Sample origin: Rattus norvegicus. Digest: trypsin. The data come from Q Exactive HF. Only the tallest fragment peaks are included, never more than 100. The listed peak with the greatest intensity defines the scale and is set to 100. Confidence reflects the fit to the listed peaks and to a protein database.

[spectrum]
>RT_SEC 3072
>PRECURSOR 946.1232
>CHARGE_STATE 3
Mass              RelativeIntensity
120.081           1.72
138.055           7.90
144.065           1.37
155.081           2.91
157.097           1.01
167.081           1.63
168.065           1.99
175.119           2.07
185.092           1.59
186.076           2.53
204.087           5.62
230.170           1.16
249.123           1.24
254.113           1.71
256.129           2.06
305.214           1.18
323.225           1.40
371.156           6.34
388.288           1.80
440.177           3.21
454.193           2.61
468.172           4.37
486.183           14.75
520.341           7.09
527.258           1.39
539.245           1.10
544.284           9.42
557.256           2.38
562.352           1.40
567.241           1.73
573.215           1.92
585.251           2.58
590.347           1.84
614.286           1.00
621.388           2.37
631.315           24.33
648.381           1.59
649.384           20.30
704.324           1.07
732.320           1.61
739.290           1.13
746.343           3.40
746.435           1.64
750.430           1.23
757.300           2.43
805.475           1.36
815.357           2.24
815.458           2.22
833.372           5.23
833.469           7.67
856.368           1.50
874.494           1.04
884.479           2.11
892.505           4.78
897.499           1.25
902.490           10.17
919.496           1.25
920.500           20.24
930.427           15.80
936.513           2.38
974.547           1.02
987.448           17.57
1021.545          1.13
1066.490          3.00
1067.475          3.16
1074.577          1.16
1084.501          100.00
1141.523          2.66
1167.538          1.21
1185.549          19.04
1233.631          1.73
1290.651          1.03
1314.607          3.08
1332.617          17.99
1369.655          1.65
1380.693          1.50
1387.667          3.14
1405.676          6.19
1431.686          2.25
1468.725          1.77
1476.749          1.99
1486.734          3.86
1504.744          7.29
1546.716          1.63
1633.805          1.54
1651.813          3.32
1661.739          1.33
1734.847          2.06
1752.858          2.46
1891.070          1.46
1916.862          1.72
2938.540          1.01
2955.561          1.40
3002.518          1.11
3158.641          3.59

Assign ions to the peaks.
175.12 y1+ +R, 544.28 y5+, 631.32 y6+ +S, 746.34 y7+ +D, 833.37 y8+ +S, 930.43 y9+ +P, 987.45 y10+ +G, 1084.50 y11+ +P, 1185.55 y12+ +T, 1332.62 y13+ +F, 1431.69 y14+ +V, 1546.72 y15+ +D, 1661.74 y16+ +D, 1916.86 y19+ +PGT, 520.34 b2+ +SK(+304.21), 649.38 b3+ +E, 746.44 b4+ +P, 833.47 b5+ +S, 920.50 b6+ +S, 1074.58 b8+ +PG, 1290.65 b10+ +TD, 1405.68 b11+ +D, 1504.74 b12+ +V, 1651.81 b13+ +F, 1752.86 b14+ +T, 527.26 y5-NH3+, 614.29 y6-NH3+, 815.36 y8-H2O+, 1066.49 y11-H2O+, 1067.48 y11-NH3+, 1167.54 y12-H2O+, 1314.61 y13-H2O+, 815.46 b5-H2O+, 902.49 b6-H2O+, 1387.67 b11-H2O+, 1486.73 b12-H2O+, 1633.81 b13-H2O+, 1734.85 b14-H2O+, 621.39 a3+, 805.48 a5+, 892.51 a6+, 1476.75 a12+, 155.08 internal-PG, 157.10 internal-PS-CO, 167.08 internal-PS-H2O, 185.09 internal-PS, 249.12 internal-FT, 256.13 internal-PGT, 371.16 internal-PGTD, 454.19 internal-PGPSD, 486.18 internal-PGTDD, 562.35 internal-K(+304.21)E, 585.25 internal-PGTDDV, 120.08 F immonium, 305.21 intact tag

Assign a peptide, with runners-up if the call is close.
SK(+304.21)EPSSPGTDDVFTPGPSDSPGSQR (confidence 99%)

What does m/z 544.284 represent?
m/z 544.284: y5+, the last 5 residues (PGSQR), charge 1+.

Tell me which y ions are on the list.
y1, y5, y6, y7, y8, y9, y10, y11, y12, y13, y14, y15, y16 and y19.